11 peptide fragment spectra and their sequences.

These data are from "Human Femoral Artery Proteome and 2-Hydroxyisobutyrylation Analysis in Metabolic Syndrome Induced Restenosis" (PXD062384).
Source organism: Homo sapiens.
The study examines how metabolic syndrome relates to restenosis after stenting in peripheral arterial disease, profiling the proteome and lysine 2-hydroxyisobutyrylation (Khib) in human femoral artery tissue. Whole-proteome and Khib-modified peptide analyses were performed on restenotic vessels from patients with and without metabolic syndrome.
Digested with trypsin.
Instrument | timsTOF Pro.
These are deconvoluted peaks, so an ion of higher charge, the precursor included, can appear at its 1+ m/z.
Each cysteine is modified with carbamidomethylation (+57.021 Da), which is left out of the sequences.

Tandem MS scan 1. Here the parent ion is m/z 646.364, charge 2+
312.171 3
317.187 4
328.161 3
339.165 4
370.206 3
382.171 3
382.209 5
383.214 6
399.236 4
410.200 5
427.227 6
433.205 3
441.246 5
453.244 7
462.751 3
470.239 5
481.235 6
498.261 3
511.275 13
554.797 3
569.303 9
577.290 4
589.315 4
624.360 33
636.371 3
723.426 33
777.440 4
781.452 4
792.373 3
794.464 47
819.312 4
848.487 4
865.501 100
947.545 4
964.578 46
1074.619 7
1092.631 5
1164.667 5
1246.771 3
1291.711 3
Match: GAAQVAAVLAQHR, probability 99%
Precursor neutral mass: 1290.713 Da
Ion assignments: 511.275 y4, 624.360 y5, 723.426 y6, 794.464 y7, 865.501 y8, 964.578 y9, 1092.631 y10, 328.161 b4, 427.227 b5, 498.261 b6, 569.303 b7, 781.452 b9, 777.440 y7-NH3, 848.487 y8-NH3, 947.545 y9-NH3, 410.200 b5-NH3, 481.235 b6-NH3, 399.236 a5, 370.206 int AAQV

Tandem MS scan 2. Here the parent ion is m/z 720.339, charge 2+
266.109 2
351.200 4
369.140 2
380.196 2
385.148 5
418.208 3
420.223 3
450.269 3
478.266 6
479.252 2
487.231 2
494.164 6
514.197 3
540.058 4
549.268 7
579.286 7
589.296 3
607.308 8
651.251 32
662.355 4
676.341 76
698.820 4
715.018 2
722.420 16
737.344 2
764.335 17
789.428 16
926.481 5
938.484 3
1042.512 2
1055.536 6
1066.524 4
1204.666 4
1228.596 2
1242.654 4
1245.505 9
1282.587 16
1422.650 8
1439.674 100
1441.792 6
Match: MNQEQFIELCK, probability 90%
Precursor neutral mass: 1438.663 Da
Ion assignments: 420.223 y3, 549.268 y4, 662.355 y5, 1066.524 y8, 1439.674 prec

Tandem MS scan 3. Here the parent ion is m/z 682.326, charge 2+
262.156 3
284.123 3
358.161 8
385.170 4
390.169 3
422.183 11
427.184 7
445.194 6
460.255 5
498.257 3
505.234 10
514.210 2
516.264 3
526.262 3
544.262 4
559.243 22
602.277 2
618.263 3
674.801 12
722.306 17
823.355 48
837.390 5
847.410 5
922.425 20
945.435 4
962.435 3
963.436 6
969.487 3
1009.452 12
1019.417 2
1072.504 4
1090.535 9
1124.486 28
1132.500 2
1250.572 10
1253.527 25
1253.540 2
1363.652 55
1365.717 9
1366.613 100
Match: LCKDCQVIDGR, probability 90%
Precursor neutral mass: 1362.637 Da
Ion assignments: 460.255 y4, 847.410 y7, 962.435 y8, 1090.535 y9, 1250.572 y10, 1132.500 b9, 1072.504 y9-H2O, 1363.652 prec

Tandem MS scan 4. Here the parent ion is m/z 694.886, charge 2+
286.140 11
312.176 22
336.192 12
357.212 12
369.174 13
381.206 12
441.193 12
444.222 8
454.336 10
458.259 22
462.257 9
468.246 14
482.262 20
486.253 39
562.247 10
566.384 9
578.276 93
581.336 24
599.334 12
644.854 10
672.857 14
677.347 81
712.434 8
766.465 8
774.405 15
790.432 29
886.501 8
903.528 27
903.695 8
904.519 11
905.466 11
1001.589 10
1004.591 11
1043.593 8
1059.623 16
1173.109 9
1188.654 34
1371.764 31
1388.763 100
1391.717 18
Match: TVEGVLIVHEHR, probability 99%
Precursor neutral mass: 1387.757 Da
Ion assignments: 312.176 y2, 578.276 y4, 677.347 y5, 790.432 y6, 903.528 y7, 1059.623 y9, 1188.654 y10, 486.253 b5, 599.334 b6, 712.434 b7, 886.501 y7-NH3, 369.174 b4-H2O, 468.246 b5-H2O, 581.336 b6-H2O, 458.259 a5, 1388.763 prec, 286.140 int VEG

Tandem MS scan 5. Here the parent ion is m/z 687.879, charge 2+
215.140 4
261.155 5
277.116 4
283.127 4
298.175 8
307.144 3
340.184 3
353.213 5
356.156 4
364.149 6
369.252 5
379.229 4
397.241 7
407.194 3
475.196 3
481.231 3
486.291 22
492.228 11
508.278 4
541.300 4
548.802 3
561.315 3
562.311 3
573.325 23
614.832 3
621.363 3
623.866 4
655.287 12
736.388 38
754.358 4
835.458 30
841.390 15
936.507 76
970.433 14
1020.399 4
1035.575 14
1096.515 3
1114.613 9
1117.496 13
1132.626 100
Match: EIPVTVYSPEIK, probability 99%
Precursor neutral mass: 1373.743 Da
Ion assignments: 486.291 y4, 573.325 y5, 736.388 y6, 835.458 y7, 936.507 y8, 1035.575 y9, 1132.626 y10, 340.184 b3, 1114.613 y10-H2O, 621.363 b6-H2O, 215.140 a2, 298.175 int PVT

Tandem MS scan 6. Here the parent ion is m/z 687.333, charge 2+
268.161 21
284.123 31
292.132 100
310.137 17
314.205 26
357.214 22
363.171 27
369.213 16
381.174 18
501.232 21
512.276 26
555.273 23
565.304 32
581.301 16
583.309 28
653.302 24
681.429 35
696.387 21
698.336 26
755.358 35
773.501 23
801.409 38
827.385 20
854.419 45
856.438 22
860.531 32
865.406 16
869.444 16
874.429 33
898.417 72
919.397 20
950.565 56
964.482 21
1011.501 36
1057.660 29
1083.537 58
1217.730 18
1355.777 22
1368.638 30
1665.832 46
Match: DIVGDPETALALC, probability 90%
Precursor neutral mass: 1372.651 Da
Ion assignments: 292.132 y2, 363.171 y3, 874.429 y8, 827.385 b8, 898.417 b9, 1011.501 b10, 856.438 y8-H2O, 357.214 int TALA, 512.276 int PETAL, 583.309 int PETALA

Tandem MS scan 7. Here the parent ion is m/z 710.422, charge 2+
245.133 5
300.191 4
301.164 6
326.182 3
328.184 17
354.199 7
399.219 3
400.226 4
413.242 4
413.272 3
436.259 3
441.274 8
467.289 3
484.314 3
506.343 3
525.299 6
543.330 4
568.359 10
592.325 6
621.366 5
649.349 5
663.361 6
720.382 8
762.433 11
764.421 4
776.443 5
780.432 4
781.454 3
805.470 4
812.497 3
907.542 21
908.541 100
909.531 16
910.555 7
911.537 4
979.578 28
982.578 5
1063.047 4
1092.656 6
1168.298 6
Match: VDLLAPMIIHGIK, probability 90%
Precursor neutral mass: 1418.829 Da
Ion assignments: 908.541 y8, 979.578 y9, 1092.656 y10, 328.184 b3, 441.274 b4, 300.191 a3, 245.133 int MI, 413.242 int DLLA, 592.325 int PMIIH, 649.349 int PMIIHG

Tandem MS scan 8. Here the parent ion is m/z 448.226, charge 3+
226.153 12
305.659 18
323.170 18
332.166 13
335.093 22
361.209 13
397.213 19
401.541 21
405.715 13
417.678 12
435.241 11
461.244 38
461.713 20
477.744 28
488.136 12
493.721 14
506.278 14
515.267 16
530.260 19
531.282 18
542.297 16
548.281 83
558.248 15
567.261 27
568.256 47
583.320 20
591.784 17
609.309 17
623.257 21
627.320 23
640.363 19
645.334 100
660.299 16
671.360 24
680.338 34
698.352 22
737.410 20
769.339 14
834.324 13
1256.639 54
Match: SSSVHSIPSTANR, probability 90%
Precursor neutral mass: 1341.656 Da
Ion assignments: 461.244 y4, 548.281 y5, 645.334 y6, 323.170 y6++, 698.352 b7, 627.320 y6-H2O, 567.261 b6-H2O, 680.338 b7-H2O

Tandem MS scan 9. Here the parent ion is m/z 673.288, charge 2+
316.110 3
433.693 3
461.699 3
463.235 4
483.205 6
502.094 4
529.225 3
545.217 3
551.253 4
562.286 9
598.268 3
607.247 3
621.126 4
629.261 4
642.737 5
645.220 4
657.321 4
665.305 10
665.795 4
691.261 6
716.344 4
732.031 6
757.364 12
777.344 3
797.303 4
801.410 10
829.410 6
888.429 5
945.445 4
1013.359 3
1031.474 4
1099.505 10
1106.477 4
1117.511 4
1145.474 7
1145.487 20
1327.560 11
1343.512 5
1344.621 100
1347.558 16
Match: AEDSDATGHEWK, probability 90%
Precursor neutral mass: 1344.561 Da
Ion assignments: 757.364 y6, 1145.487 y10, 316.110 b3, 629.261 y11-NH3++

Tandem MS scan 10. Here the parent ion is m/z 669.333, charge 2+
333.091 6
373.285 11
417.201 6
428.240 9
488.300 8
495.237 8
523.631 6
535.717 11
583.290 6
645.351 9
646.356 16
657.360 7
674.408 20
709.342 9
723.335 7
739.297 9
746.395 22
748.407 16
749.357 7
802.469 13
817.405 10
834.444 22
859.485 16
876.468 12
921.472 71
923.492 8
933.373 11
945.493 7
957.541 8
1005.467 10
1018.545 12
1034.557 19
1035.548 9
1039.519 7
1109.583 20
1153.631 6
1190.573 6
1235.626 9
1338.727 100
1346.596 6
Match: SSELSCSVDLLK, probability 99%
Precursor neutral mass: 1336.651 Da
Ion assignments: 373.285 y3, 488.300 y4, 674.408 y6, 834.444 y7, 921.472 y8, 1034.557 y9, 417.201 b4, 817.405 y7-NH3

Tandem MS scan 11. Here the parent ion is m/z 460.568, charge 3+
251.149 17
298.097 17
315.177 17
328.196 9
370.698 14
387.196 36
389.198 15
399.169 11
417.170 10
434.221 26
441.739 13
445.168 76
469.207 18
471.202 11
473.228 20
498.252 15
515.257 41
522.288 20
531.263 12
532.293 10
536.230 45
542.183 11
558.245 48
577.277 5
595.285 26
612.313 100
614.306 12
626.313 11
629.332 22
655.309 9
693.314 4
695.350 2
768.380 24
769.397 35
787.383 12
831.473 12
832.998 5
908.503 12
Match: FCHLPIPQPDR, probability 99%
Precursor neutral mass: 1378.682 Da
Ion assignments: 387.196 y3, 515.257 y4, 612.313 y5, 445.168 b3, 558.245 b4, 655.309 b5, 768.380 b6, 595.285 y5-NH3, 417.170 a3, 251.149 int HL, 298.097 int CH